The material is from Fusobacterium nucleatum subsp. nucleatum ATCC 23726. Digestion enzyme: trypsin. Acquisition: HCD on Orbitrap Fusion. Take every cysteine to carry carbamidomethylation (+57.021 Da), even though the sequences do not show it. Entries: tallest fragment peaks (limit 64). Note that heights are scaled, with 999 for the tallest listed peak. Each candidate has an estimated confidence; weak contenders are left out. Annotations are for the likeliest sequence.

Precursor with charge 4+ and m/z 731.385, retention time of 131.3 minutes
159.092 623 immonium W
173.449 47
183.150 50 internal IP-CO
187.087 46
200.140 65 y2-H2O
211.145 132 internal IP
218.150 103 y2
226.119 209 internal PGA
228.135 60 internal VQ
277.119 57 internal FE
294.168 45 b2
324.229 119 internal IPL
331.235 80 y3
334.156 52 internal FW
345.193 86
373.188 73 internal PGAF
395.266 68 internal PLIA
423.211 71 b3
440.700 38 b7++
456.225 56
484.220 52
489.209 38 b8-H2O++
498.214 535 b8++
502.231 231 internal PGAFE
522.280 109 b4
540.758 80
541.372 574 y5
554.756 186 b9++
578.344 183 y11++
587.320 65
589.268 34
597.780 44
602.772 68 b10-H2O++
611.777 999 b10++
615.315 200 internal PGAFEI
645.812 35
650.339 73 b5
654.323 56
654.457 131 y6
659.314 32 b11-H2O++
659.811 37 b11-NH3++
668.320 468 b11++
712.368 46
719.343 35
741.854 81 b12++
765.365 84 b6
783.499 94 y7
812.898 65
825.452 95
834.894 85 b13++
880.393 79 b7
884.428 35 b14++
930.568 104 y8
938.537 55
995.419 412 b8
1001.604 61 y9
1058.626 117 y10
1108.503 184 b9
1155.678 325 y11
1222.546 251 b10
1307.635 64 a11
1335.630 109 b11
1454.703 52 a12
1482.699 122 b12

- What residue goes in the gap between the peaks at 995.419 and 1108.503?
  With a residue mass of 113.084, leucine or isoleucine (L/I) matches the gap of 113.084.

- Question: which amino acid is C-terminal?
  Lysine [K].

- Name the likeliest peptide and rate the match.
  RHEVQDDDINLFWVPGAFEIPLIAK [confident]

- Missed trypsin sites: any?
  Cleavage was missed after R1, for a total of 1.

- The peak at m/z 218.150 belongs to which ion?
  m/z 218.150 is due to y2, that is, the last 2 residues (AK), charge 1+.